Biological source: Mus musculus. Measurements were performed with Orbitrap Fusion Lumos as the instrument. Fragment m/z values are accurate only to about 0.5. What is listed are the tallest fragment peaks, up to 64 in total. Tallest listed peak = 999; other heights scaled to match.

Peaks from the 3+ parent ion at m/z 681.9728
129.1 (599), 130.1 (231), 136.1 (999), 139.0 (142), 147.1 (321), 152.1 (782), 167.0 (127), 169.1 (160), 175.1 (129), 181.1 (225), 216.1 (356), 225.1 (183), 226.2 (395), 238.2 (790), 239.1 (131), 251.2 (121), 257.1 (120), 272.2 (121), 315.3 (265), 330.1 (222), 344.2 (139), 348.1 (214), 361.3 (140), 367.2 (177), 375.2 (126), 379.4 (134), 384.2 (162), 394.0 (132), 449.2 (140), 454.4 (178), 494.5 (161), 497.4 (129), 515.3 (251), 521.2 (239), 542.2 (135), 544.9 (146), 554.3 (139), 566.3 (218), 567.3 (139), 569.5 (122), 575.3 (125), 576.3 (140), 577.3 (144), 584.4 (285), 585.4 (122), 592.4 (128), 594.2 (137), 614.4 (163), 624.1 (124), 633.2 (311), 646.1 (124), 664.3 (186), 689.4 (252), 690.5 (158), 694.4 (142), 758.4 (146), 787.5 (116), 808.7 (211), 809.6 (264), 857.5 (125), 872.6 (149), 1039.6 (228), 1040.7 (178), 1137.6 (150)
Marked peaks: y1-H2O (129.1); y1 (147.1); b2 (216.1); y3 (315.3); b3 (344.2); y4-H3PO4 (384.2); y6-H3PO4 (592.4); b17³⁺ (633.2); b13-H3PO4²⁺ (664.3); y7-H3PO4 (689.4); y7 (787.5); b7 (809.6); y11-H3PO4 (1137.6)
Top candidate: SQQQLHSPALS(+79.97)PAHS(+79.97)PAK (prob. 95%); else SQQQLHS(+79.97)PALSPAHS(+79.97)PAK (prob. 5%)
Theoretical neutral mass: 2042.8976 Da | Mass error: -0.5 ppm | Explained intensity: 24% | Bond coverage: 6 of 17 | Species: Mus musculus | Stretches of unproven order: S1-Q2, Q4-S7, P8-S11, P12-S15, P16-A17